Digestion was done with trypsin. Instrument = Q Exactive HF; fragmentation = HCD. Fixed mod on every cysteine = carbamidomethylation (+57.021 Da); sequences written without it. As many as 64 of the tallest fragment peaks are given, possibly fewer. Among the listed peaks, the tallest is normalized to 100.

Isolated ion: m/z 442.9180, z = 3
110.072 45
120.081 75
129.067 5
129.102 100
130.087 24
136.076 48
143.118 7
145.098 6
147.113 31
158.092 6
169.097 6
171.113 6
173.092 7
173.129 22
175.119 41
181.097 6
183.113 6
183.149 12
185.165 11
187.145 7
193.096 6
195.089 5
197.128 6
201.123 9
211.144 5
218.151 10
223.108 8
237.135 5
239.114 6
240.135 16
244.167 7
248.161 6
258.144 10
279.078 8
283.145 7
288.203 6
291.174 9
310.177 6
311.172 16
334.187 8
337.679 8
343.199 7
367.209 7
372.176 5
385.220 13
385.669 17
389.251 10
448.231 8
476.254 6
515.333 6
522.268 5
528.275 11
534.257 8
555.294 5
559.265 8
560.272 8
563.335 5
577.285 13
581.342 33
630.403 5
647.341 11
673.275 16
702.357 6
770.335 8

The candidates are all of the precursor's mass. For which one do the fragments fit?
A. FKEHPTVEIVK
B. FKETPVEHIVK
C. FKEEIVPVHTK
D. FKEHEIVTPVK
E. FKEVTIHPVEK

Choice C, FKEEIVPVHTK. Matched fragment ions of the b and y series: 1 for A, 1 for B, 7 for C, 1 for D and 1 for E.

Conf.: very strong
Annotation: y1 at 147.113, y2 at 248.161, y3 at 385.220, y5 at 581.342, y5^2 at 291.174, b4 at 534.257, b5 at 647.341, y1-H2O at 129.102, y1-NH3 at 130.087, y3-H2O at 367.209, y5-H2O at 563.335, int(PVH) at 334.187, int(EEI) at 372.176, imm(H) at 110.072, imm(F) at 120.081